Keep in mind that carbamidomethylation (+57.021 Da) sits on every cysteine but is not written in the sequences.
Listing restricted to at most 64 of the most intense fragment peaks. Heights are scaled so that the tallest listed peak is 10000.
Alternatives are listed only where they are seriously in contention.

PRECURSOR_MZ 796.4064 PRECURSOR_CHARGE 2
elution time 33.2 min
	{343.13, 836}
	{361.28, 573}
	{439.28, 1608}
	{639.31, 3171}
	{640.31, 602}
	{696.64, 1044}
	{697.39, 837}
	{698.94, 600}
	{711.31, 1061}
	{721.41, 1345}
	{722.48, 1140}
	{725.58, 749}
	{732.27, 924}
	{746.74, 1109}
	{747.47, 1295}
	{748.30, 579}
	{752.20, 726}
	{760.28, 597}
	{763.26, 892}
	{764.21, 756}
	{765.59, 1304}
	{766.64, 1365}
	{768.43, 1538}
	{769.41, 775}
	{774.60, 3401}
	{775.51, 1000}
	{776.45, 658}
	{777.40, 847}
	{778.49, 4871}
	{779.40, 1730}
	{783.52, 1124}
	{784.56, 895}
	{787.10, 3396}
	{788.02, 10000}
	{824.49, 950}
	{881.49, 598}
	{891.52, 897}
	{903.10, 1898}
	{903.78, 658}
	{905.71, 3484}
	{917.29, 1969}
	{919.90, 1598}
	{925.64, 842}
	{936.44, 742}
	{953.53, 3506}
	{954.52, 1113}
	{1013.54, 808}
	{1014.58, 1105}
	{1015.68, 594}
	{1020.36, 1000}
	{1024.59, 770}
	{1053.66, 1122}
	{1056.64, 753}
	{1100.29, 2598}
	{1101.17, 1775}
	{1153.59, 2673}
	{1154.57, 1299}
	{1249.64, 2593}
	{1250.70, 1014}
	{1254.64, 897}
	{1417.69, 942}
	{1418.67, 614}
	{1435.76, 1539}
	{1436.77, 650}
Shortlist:
  RGEGPTLIEAETYR (0.99)
Elemental formula: C68H110N20O24
Monoisotopic mass: 1590.8002 Da
Error: -1.2 ppm
Protein: Pyruvate dehydrogenase E1 component subunit alpha (CHLRE_02g099850v5, A0A2K3E272)
Organism: Chlamydomonas reinhardtii
Measured neutral mass: 1590.798 Da
Residues the ladder does not order: G2-E3, G4-L7
Ion assignments:
343.13 → b3
439.28 → y3
639.31 → y5
640.31 → y5 13C
711.31 → b7
768.43 → y6
769.41 → y6 13C
787.10 → p-H2O^2+
824.49 → b8
881.49 → y7
936.44 → b9-NH3
953.53 → b9
954.52 → b9 13C
1024.59 → b10
1153.59 → b11
1154.57 → b11 13C
1249.64 → y11
1250.70 → y11 13C
1254.64 → b12
1417.69 → b13
1435.76 → y13
1436.77 → y13 13C

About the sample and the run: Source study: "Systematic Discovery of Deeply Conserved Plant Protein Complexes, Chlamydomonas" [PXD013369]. The analysed material came from Chlamydomonas reinhardtii. Recorded for this sample: run type: fraction series; material: whole cells; fraction: 50. For digestion, trypsin was used. MS2 fragmentation method: CID. Fragment masses are of low resolution, good to about 0.5 m/z.